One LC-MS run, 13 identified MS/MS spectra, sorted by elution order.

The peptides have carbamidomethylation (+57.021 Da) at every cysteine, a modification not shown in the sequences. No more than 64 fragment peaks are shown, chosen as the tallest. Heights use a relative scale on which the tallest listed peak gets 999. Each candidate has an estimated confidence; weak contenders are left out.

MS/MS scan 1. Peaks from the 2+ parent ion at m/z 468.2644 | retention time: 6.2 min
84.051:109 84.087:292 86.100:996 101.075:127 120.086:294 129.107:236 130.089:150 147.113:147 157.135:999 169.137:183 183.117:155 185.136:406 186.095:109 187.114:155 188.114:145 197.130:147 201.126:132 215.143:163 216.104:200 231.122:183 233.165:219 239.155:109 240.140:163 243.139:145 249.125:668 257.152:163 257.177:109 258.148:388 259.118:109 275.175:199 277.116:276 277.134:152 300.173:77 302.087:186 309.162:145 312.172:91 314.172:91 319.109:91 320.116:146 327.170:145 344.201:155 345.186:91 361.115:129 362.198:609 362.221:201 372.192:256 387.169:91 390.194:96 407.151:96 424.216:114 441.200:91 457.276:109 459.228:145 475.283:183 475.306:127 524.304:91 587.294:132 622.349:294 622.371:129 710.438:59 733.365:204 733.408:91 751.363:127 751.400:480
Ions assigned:
147.11 → y1
275.18 → y2
362.20 → y3
475.28 → y4
622.35 → y5
751.40 → y6
314.17 → b3
130.09 → y1-NH3
258.15 → y2-NH3
344.20 → y3-H2O
345.19 → y3-NH3
457.28 → y4-H2O
733.41 → y6-H2O
424.22 → y7-NH3++
157.14 → a2
Call: AIEFLSQK - very high, 99%
Elemental formula: C43H70N10O13 | Cleavages seen: 6 of 7 | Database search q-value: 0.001

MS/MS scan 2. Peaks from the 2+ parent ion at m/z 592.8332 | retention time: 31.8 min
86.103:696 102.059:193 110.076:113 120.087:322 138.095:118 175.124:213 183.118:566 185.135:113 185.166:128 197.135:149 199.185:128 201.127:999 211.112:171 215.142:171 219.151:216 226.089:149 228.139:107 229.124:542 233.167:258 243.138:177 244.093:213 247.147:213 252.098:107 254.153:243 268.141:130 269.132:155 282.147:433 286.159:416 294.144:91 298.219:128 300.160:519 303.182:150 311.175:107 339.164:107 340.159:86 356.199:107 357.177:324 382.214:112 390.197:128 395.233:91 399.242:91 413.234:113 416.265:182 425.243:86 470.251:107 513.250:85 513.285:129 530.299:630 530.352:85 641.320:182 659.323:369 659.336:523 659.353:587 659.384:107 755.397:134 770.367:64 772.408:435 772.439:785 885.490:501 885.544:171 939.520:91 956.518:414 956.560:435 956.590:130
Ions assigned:
175.12 → y1
303.18 → y2
416.27 → y3
530.30 → y4
659.35 → y5
772.44 → y6
885.54 → y7
956.56 → y8
229.12 → b2
300.16 → b3
413.23 → b4
286.16 → y2-NH3
399.24 → y3-NH3
513.29 → y4-NH3
755.40 → y6-NH3
939.52 → y8-NH3
211.11 → b2-H2O
282.15 → b3-H2O
395.23 → b4-H2O
102.06 → a1
201.13 → a2
215.14 → internal IE-CO
226.09 → internal EN-H2O
228.14 → internal NI
243.14 → internal IE
244.09 → internal EN
298.22 → internal ALI
339.16 → internal IEN-H2O
356.20 → internal NIQ
357.18 → internal IEN
Call: EVALIENIQR - very high, 99%
Elemental formula: C51H89N15O17 | Cleavages seen: 8 of 9 | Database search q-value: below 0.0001

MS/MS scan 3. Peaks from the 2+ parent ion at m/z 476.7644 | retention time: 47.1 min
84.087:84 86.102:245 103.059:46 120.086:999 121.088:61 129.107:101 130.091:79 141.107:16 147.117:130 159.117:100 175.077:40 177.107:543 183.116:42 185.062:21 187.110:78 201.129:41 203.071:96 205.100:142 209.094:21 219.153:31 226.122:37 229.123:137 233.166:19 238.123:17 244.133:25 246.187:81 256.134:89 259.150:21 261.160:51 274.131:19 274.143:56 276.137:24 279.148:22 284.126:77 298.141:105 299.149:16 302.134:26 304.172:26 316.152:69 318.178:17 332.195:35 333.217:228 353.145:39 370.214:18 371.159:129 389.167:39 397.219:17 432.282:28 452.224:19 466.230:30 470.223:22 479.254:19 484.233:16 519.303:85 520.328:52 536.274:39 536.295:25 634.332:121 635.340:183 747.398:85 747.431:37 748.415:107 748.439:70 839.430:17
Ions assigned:
147.12 → y1
261.16 → y2
332.20 → y3
479.25 → y4
536.27 → y5
635.34 → y6
839.43 → y8
318.18 → b3
130.09 → y1-NH3
244.13 → y2-NH3
Call: LGFVGFANK - high, 90%
Elemental formula: C46H69N11O11 | Cleavages seen: 7 of 8 | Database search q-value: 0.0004

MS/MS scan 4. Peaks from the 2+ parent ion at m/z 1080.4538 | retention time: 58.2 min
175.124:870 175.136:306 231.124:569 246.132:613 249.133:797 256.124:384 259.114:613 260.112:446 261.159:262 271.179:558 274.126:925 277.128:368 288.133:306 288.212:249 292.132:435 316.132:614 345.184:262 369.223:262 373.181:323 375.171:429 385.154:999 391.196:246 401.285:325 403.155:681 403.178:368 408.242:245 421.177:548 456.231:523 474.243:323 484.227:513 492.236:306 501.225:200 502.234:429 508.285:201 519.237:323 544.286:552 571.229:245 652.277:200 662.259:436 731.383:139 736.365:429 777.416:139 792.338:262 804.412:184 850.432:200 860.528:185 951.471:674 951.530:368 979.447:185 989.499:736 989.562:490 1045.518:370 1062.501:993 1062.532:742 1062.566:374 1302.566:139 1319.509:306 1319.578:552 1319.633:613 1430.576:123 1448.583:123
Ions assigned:
175.12 → y1
508.29 → y4
736.37 → y6
850.43 → y7
979.45 → y8
1319.58 → y11
1448.58 → y12
375.17 → b4
1302.57 → y11-NH3
1430.58 → y12-H2O
Call: M(+15.99)LGGSSYEPNEENPMLGYR - high, 90%
Elemental formula: C91H138N24O33S2 | Cleavages seen: 8 of 18 | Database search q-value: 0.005

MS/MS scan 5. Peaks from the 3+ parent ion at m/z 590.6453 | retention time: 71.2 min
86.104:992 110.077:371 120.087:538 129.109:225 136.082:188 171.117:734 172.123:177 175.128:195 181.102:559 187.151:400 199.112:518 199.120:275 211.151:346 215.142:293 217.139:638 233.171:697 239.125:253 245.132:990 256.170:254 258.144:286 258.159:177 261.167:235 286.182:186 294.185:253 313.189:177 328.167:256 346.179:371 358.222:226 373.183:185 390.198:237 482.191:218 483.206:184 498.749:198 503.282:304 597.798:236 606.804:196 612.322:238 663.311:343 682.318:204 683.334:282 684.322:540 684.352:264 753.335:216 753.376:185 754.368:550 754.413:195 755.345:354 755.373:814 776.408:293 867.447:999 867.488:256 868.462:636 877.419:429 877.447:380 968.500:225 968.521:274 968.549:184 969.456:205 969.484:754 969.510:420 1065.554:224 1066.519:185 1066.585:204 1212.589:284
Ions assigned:
390.20 → y3
503.28 → y4
663.31 → y5
776.41 → y6
877.45 → y7
1212.59 → y10
606.80 → y10++
199.11 → b2
346.18 → b3
258.14 → y2-H2O
498.75 → y8-H2O++
597.80 → y10-H2O++
181.10 → b2-H2O
328.17 → b3-H2O
171.12 → a2
172.12 → a2 isotope
Call: TPFIVPTHTLCLNEK - very high, 99%
Elemental formula: C80H128N20O23S | Cleavages seen: 8 of 14 | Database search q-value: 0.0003

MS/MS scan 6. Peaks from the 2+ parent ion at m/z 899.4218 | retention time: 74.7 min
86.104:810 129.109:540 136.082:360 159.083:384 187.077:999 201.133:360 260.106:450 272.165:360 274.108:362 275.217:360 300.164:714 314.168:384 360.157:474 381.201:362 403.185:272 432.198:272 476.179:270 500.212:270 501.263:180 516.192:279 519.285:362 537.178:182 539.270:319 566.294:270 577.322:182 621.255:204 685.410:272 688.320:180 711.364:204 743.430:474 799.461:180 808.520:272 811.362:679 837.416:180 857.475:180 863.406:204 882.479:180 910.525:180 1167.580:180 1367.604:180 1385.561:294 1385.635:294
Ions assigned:
275.22 → y2
519.29 → y4
811.36 → y6
1167.58 → y9
1385.64 → y11
187.08 → b2
300.16 → b3
501.26 → y4-H2O
1367.60 → y11-H2O
159.08 → a2
272.17 → a3
136.08 → Y immonium
Call: DALISMQEVYEEDKK - very high, 99%
Elemental formula: C77H124N18O29S | Cleavages seen: 7 of 14 | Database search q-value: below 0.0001

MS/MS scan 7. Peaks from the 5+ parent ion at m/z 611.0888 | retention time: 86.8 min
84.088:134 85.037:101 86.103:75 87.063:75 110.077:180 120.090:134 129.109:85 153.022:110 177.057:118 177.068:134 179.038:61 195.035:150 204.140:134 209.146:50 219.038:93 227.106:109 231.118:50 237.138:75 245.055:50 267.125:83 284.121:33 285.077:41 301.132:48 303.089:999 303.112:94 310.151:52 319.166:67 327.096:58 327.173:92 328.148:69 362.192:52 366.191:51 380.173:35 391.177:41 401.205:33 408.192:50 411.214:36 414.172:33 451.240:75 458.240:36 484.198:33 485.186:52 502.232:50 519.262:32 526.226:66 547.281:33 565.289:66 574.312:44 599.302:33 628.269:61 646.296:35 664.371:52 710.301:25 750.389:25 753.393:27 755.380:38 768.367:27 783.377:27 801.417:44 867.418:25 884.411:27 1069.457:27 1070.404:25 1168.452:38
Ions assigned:
204.14 → y2
319.17 → y3
565.29 → y5
664.37 → y6
801.42 → y7
401.21 → y7++
646.30 → y11++
502.23 → y13+++
391.18 → b3
1168.45 → b10
547.28 → y5-H2O
783.38 → y7-H2O
227.11 → b2-NH3
Call: KDM(+15.99)QFNDTTAHIEVNPETYHVFVDGK - high, 90%
Elemental formula: C134H199N35O45S | Cleavages seen: 9 of 25 | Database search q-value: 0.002

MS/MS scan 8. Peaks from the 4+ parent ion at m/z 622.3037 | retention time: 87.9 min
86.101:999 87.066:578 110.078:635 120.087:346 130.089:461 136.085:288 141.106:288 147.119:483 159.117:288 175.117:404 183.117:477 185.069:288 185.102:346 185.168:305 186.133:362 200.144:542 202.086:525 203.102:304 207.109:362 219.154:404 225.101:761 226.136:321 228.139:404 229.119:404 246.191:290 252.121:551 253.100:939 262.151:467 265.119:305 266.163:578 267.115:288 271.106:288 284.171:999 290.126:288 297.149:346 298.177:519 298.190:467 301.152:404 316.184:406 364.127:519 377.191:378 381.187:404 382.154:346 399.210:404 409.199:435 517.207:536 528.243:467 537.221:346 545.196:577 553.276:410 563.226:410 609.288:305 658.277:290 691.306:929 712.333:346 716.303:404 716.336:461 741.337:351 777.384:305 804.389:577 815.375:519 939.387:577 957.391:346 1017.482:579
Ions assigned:
284.17 → y2
528.24 → y4
691.31 → y5
804.39 → y6
301.15 → b3
130.09 → y1-NH3
266.16 → y2-H2O
381.19 → y3-H2O
Call: VSNLSAMLSHNESVNVIYEDHK - high, 90%
Elemental formula: C106H168N30O37S | Cleavages seen: 5 of 21 | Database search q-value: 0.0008

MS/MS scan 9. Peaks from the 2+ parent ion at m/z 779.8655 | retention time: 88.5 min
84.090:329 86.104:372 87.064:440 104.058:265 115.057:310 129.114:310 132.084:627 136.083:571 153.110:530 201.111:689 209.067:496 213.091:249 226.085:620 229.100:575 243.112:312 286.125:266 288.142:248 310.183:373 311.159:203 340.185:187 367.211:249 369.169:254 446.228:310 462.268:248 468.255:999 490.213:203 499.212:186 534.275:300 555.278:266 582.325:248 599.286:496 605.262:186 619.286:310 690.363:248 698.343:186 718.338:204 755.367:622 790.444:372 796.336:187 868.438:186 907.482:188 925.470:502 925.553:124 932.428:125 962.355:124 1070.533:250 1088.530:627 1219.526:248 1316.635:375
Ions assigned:
310.18 → y2
367.21 → y3
468.26 → y4
599.29 → y5
698.34 → y6
755.37 → y7
868.44 → y8
925.47 → y9
1088.53 → y10
1316.64 → y12
243.11 → b2
907.48 → y9-H2O
1070.53 → y10-H2O
226.09 → b2-NH3
288.14 → internal GVM
619.29 → internal PMYGLG
Call: NQPMYGLGVMTGYK - very high, 99%
Elemental formula: C69H107N17O20S2 | Cleavages seen: 10 of 13 | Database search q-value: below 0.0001

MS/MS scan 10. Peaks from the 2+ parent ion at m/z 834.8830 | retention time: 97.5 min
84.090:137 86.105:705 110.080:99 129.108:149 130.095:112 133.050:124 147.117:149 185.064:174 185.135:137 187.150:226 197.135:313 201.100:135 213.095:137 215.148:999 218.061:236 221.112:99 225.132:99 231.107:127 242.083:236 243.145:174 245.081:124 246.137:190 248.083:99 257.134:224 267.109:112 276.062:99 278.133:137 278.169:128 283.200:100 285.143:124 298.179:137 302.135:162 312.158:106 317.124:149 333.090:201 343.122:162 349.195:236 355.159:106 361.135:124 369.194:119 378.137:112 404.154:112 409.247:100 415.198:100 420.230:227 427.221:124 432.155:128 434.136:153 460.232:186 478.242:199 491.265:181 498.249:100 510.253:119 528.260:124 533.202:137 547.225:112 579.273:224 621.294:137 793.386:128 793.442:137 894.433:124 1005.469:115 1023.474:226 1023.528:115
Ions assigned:
147.12 → y1
349.20 → y3
478.24 → y4
579.27 → y5
793.39 → y7
894.43 → y8
1023.53 → y9
215.15 → b2
547.23 → b5
460.23 → y4-H2O
1005.47 → y9-H2O
197.14 → b2-H2O
312.16 → b3-H2O
187.15 → a2
302.14 → internal TEA
333.09 → internal DCG
432.16 → internal DCGV
434.14 → internal TDCG
Call: LTDCGVETTLTEAMK - very high, 99%
Elemental formula: C68H117N17O27S2 | Cleavages seen: 9 of 14 | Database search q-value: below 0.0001

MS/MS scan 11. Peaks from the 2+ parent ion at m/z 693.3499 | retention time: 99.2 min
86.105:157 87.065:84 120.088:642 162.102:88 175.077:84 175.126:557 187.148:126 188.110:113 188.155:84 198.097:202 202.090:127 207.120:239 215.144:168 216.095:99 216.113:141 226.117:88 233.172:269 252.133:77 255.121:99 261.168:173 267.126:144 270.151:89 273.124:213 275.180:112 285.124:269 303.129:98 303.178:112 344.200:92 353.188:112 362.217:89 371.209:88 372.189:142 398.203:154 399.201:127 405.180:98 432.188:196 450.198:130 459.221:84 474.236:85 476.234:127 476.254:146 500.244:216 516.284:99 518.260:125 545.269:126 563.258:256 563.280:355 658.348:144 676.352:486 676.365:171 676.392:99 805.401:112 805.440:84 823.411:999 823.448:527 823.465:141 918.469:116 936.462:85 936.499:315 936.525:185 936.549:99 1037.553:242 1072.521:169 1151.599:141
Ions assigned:
476.25 → y4
676.37 → y6
936.53 → y8
1037.55 → y9
1151.60 → y10
450.20 → b4
563.28 → b5
823.45 → b7
273.12 → y2-NH3
371.21 → y3-H2O
372.19 → y3-NH3
459.22 → y4-NH3
658.35 → y6-H2O
805.40 → y7-H2O
918.47 → y8-H2O
432.19 → b4-H2O
545.27 → b5-H2O
805.44 → b7-H2O
207.12 → a2
285.12 → internal SNT-H2O
303.13 → internal SNT
Call: FSNTLFLSSVDR - very high, 99%
Elemental formula: C62H96N16O20 | Cleavages seen: 7 of 11 | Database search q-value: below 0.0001

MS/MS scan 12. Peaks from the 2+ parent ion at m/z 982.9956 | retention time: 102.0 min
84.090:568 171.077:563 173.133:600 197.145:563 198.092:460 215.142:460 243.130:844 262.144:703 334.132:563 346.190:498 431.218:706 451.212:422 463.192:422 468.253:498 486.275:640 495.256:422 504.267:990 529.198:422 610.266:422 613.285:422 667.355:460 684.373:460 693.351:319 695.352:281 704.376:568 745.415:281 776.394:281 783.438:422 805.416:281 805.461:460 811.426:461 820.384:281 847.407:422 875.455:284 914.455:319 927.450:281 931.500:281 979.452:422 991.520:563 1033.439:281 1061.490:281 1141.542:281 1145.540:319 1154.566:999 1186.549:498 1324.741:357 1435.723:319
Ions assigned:
262.14 → y2
504.27 → y4
704.38 → y6
805.42 → y7
991.52 → y9
1154.57 → y10
1324.74 → y12
811.43 → b8
1061.49 → b10
486.28 → y4-H2O
1435.72 → y13-NH3
495.26 → b5-H2O
783.44 → a8
451.21 → internal YSVT
Call: VPTTNQGLYSVTSLEIDK - high, 90%
Elemental formula: C86H141N21O31 | Cleavages seen: 8 of 17 | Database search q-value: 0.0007

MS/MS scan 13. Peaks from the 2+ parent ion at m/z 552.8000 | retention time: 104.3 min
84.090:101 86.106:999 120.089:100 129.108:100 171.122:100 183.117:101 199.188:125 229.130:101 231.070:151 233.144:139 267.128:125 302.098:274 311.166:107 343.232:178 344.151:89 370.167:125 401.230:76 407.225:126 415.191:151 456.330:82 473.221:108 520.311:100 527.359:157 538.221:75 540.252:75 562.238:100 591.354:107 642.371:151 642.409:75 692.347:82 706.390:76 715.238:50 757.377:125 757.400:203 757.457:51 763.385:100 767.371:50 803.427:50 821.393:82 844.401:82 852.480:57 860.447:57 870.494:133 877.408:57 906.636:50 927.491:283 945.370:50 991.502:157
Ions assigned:
407.23 → y3
520.31 → y4
591.35 → y5
706.39 → y6
821.39 → y7
991.50 → y9
343.23 → y3-CH4SO
642.37 → y6-CH4SO
757.40 → y7-CH4SO
870.49 → y8-CH4SO
Call: LGLDDALM(+15.99)LK - high, 90%
Elemental formula: C48H85N11O16S | Cleavages seen: 6 of 9 | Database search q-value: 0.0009

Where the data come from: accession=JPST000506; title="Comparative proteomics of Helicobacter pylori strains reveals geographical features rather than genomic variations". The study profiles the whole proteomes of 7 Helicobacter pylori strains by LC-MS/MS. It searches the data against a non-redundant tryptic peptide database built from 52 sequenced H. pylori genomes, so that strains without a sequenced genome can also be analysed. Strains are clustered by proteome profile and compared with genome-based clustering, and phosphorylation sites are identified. Conditions of this sample: organism: Helicobacter pylori. Protease: trypsin.